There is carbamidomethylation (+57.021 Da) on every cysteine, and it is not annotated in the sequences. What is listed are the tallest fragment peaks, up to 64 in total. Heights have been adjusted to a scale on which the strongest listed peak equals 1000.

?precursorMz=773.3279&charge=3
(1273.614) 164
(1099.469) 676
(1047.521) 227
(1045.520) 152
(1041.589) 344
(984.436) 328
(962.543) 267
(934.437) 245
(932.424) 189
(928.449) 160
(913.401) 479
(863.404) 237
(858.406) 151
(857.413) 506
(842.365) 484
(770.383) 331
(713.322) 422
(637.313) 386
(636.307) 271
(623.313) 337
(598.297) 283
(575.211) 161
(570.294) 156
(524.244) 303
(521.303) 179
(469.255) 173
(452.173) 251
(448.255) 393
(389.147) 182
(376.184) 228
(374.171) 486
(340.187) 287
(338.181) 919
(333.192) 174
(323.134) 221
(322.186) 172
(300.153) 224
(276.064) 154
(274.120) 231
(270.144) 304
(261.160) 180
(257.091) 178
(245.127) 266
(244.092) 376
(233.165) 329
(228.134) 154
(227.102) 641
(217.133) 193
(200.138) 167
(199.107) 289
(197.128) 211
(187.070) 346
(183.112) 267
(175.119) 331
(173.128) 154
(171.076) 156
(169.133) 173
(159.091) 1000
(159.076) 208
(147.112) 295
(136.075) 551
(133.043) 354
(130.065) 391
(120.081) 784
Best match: GEICDINGTCVDAAEDEFFR
Probability correct: 0.99
Modified residues: only the fixed ones; Precursor error: -0.4 ppm; Backbone bonds with an ion: 12 of 19; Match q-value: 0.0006; Precursor neutral mass: 2316.962 Da; Order not shown by the fragments: G1-E2, C4-D5, I6-V11
Interpreted peaks:
175.119: y1
322.186: y2
469.255: y3
598.297: y4
713.322: y5
842.365: y6
913.401: y7
984.436: y8
1099.469: y9
187.070: b2
300.153: b3
575.211: b5
159.076: a2
389.147: int ICD
120.081: imm. F
133.043: imm. C(cam)
Likely also present: WSPELAAACEVWK/2 at m/z 773.87, with y1 147.112, b2 274.120, y2 333.192, y7 863.404, y8 934.437, y9 1047.521, y11 1273.614

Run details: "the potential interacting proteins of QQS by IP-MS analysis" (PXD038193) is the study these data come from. organism=Arabidopsis thaliana. The sample: material: anthers; time: flower stage 12-15; genotype: wild type; extract: anti-FLAG immunoprecipitation. Protease: trypsin. Run on LTQ, fragmented with HCD.